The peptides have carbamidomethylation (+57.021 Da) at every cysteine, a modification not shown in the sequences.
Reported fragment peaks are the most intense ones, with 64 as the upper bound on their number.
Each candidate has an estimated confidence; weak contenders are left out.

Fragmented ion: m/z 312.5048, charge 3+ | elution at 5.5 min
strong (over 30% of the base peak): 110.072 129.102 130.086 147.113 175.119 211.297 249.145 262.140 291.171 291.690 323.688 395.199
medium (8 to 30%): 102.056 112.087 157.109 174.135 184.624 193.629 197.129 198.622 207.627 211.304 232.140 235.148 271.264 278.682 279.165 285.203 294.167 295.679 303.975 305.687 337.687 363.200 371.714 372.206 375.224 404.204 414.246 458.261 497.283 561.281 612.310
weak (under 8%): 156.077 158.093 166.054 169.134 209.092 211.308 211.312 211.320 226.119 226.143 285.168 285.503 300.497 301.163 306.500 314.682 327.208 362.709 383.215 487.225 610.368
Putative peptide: RKEM(+15.99)IDK
Probability correct: 99%
Elemental formula: C38H70N12O13S
Calculated monoisotopic mass: 934.4906 Da
Precursor mass error: +2.1 ppm
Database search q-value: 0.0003
From protein: Spectrin beta chain, non-erythrocytic 1 (Sptbn1, Q62261)
Species: Mus musculus
Neutral mass: 934.493 Da
Fragment annotation: 147.113 is y(1) | 262.140 is y(2) | 375.224 is y(3) | 285.203 is b(2) | 414.246 is b(3) | 207.627 is b(3)++ | 561.281 is b(4) | 337.687 is b(5)++ | 395.199 is b(6)++ | 129.102 is y(1)-H2O | 130.086 is y(1)-NH3 | 458.261 is y(4)-CH4SO | 198.622 is b(3)-H2O++ | 497.283 is b(4)-CH4SO | 610.368 is b(5)-CH4SO | 291.171 is prec-CH4SO+++ | 306.500 is prec-H2O+++ | 102.056 is E immonium | 112.087 is R-NH3 immonium

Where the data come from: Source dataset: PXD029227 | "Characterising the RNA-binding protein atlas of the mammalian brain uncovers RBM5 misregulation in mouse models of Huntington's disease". Organism: Mus musculus. Sample conditions: material: brain hemisphere dissociated cells; genotype: wild type (R6/2 littermate); treatment: UV cross-linked (254 nm); extract: oligo(dT) pull-down of RNA-bound peptides; method: Q Exactive HF, C18 nanoLC, DDA. Enzymatic digestion was performed using trypsin. Fragmentation by HCD.